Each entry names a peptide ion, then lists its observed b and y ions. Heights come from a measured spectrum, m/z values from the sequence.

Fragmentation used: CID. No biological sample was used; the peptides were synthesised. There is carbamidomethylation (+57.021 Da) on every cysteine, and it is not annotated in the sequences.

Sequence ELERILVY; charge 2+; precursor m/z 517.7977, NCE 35
182.081 ... 87 "y1+"
243.134 ... 3 "b2+"
281.150 ... 66 "y2+"
372.177 ... 1 "b3+"
377.727 ... 11 "b6++"
394.234 ... 5 "y3+"
396.734 ... 1 "y6++"
427.261 ... 69 "b7++"
507.318 ... 3 "y4+"
528.278 ... 2 "b4+"
641.362 ... 6 "b5+"
663.419 ... 4 "y5+"
754.446 ... 54 "b6+"
792.461 ... 9 "y6+"
853.514 ... 100 "b7+"

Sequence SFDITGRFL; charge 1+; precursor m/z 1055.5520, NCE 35
350.135 ... 4 "b3+"
435.271 ... 2 "y3+"
463.219 ... 2 "b4+"
492.293 ... 2 "y4+"
564.266 ... 2 "b5+"
593.341 ... 10 "y5+"
706.425 ... 100 "y6+"
777.389 ... 25 "b7+"
821.452 ... 8 "y7+"
924.457 ... 9 "b8+"

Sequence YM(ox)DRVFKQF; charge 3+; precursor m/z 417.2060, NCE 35
166.086 ... 26 "y1+"
211.624 ... 1 "y3++"
285.158 ... 4 "y4++"
291.621 ... 4 "b4++"
294.145 ... 7 "y2+"
311.106 ... 6 "b2+"
334.692 ... 11 "y5++"
341.155 ... 5 "b5++"
422.240 ... 1 "y3+"
426.133 ... 2 "b3+"
470.256 ... 44 "y7++"
478.737 ... 7 "b7++"
542.766 ... 21 "b8++"
543.774 ... 100 "y8++"
569.308 ... 14 "y4+"
582.234 ... 3 "b4+"
668.377 ... 7 "y5+"

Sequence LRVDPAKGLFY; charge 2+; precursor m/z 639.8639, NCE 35
270.192 ... 4 "b2+"
329.150 ... 15 "y2+"
369.261 ... 3 "b3+"
390.740 ... 2 "b7++"
419.251 ... 3 "b8++"
455.737 ... 4 "y8++"
475.793 ... 11 "b9++"
484.288 ... 100 "b4+"
499.255 ... 2 "y4+"
549.327 ... 27 "b10++"
581.341 ... 2 "b5+"
627.350 ... 6 "y5+"
652.378 ... 21 "b6+"
780.473 ... 26 "b7+"
795.440 ... 52 "y7+"
837.494 ... 4 "b8+"
950.578 ... 20 "b9+"
1009.535 ... 2 "y9+"

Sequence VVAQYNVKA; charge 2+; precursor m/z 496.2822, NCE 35
199.144 ... 22 "b2+"
218.150 ... 7 "y2+"
270.181 ... 4 "b3+"
317.218 ... 2 "y3+"
397.214 ... 13 "y7++"
398.240 ... 5 "b4+"
431.261 ... 5 "y4+"
446.748 ... 5 "y8++"
451.758 ... 15 "b8++"
561.303 ... 3 "b5+"
594.325 ... 14 "y5+"
675.346 ... 3 "b6+"
722.383 ... 12 "y6+"
774.414 ... 22 "b7+"
793.420 ... 100 "y7+"
892.489 ... 3 "y8+"

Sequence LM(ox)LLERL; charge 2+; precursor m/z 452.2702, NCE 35
261.127 ... 31 "b2+"
288.203 ... 6 "y2+"
374.211 ... 18 "b3+"
386.723 ... 22 "b6++"
395.728 ... 13 "y6++"
417.246 ... 17 "y3+"
487.295 ... 4 "b4+"
530.330 ... 31 "y4+"
616.337 ... 2 "b5+"
643.414 ... 100 "y5+"
772.439 ... 2 "b6+"
790.449 ... 6 "y6+"

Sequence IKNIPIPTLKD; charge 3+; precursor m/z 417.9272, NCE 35
283.687 ... 8 "b5++"
287.166 ... 100 "y5++"
340.229 ... 80 "b6++"
375.224 ... 3 "y3+"
388.755 ... 4 "b7++"
392.234 ... 2 "y7++"
469.313 ... 2 "b4+"
476.271 ... 3 "y4+"
505.798 ... 2 "y9++"
559.868 ... 2 "b10++"
566.366 ... 13 "b5+"
569.845 ... 1 "y10++"
573.324 ... 76 "y5+"
679.450 ... 33 "b6+"

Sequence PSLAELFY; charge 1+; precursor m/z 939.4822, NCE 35
298.176 ... 5 "b3+"
329.150 ... 3 "y2+"
369.213 ... 9 "b4+"
498.256 ... 34 "b5+"
571.276 ... 2 "y4+"
611.340 ... 83 "b6+"
642.313 ... 2 "y5+"
755.397 ... 3 "y6+"
758.408 ... 100 "b7+"

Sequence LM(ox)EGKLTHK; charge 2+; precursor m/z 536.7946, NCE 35
261.127 ... 29 "b2+"
284.172 ... 10 "y2+"
385.219 ... 19 "y3+"
390.169 ... 29 "b3+"
406.735 ... 19 "y7++"
463.742 ... 48 "b8++"
480.253 ... 90 "y8++"
498.303 ... 24 "y4+"
575.286 ... 10 "b5+"
626.398 ... 10 "y5+"
683.420 ... 43 "y6+"
688.370 ... 14 "b6+"
789.417 ... 24 "b7+"
812.462 ... 100 "y7+"
926.476 ... 62 "b8+"

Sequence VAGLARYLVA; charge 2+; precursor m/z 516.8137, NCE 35
171.113 ... 2 "b2+"
189.123 ... 7 "y2+"
228.134 ... 2 "b3+"
341.218 ... 3 "b4+"
366.214 ... 1 "b7++"
403.250 ... 3 "y7++"
412.255 ... 2 "b5+"
422.756 ... 28 "b8++"
431.761 ... 2 "y8++"
465.271 ... 2 "y4+"
467.279 ... 2 "y9++"
472.290 ... 100 "b9++"
568.357 ... 4 "b6+"
621.372 ... 3 "y5+"
692.409 ... 10 "y6+"
731.420 ... 3 "b7+"
805.493 ... 2 "y7+"
844.504 ... 39 "b8+"
862.515 ... 10 "y8+"
943.572 ... 2 "b9+"

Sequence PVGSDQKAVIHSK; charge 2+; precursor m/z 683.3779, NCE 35
197.128 ... 2 "b2+"
234.145 ... 14 "y2+"
254.150 ... 4 "b3+"
327.700 ... 1 "y6++"
341.182 ... 5 "b4+"
371.204 ... 24 "y3+"
392.203 ... 3 "b8++"
441.738 ... 1 "b9++"
456.209 ... 52 "b5+"
484.288 ... 31 "y4+"
498.280 ... 3 "b10++"
513.291 ... 2 "y9++"
556.807 ... 6 "y10++"
566.809 ... 50 "b11++"
583.356 ... 15 "y5+"
584.267 ... 10 "b6+"
585.317 ... 100 "y11++"
610.325 ... 60 "b12++"
634.852 ... 40 "y12++"
654.393 ... 29 "y6+"
712.362 ... 17 "b7+"
782.488 ... 12 "y7+"
783.400 ... 16 "b8+"
882.468 ... 39 "b9+"
910.547 ... 45 "y8+"
995.552 ... 51 "b10+"
1025.574 ... 11 "y9+"
1112.606 ... 6 "y10+"
1132.611 ... 34 "b11+"
1169.627 ... 29 "y11+"
1219.643 ... 4 "b12+"

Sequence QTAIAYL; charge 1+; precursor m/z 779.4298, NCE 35
230.114 ... 4 "b2+"
295.165 ... 3 "y2+"
301.151 ... 8 "b3+"
366.202 ... 3 "y3+"
414.235 ... 28 "b4+"
479.286 ... 8 "y4+"
485.272 ... 57 "b5+"
550.324 ... 7 "y5+"
648.335 ... 100 "b6+"